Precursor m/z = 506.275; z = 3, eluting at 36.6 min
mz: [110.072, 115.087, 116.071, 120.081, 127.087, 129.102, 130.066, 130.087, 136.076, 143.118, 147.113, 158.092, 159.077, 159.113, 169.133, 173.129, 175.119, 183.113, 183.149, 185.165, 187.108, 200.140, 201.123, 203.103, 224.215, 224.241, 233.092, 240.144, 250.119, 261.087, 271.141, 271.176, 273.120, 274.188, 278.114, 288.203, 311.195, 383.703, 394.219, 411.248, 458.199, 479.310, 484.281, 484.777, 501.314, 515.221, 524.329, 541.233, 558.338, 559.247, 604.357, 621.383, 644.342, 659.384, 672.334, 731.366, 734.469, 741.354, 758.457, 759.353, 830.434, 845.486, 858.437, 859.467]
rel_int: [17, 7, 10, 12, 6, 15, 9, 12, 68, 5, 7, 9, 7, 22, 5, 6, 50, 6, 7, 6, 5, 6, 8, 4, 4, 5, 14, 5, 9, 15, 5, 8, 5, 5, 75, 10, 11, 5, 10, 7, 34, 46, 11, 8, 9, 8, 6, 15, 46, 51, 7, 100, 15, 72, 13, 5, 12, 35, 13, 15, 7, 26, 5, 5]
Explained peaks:
- y1, 175.119
- y2, 288.203
- y4, 501.314
- y5, 558.338
- y6, 659.384
- y7, 758.457
- y8, 845.486
- b4, 458.199
- b5, 559.247
- b6, 672.334
- b8, 858.437
- y1-NH3, 158.092
- y2-NH3, 271.176
- b5-H2O, 541.233
- b7-H2O, 741.354
- a6, 644.342
- a8, 830.434
- internal GNV, 271.141
- internal TGN, 273.120
Potential peptides: {"RGEDTISVTGNVLR": "99%"}
Modifications: none
Elemental formula: C62H109N21O23
Monoisotopic mass: 1515.8005 Da
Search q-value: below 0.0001
Organism: Streptomyces peucetius
Likely also present: YNIPIHVR/2 at m/z 506.29, with y2 274.188, b2 278.114, y3 411.248, y4 524.329, y5 621.383, y6 734.469

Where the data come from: The sample was prepared from Streptomyces peucetius subsp. caesius. The industrial Streptomyces peucetius strain G001 was engineered with aclarubicin and rhodomycin pathway genes and a dnrS deletion to produce N,N-dimethylated anthracyclines. Label-free quantitative proteomics of the engineered strain MAG304, grown in E1 medium and harvested after 2, 3 or 4 days, was used to check whether the P450 DoxA is abundant enough. Protein cleavage by trypsin. Instrument: Q Exactive HF, HCD.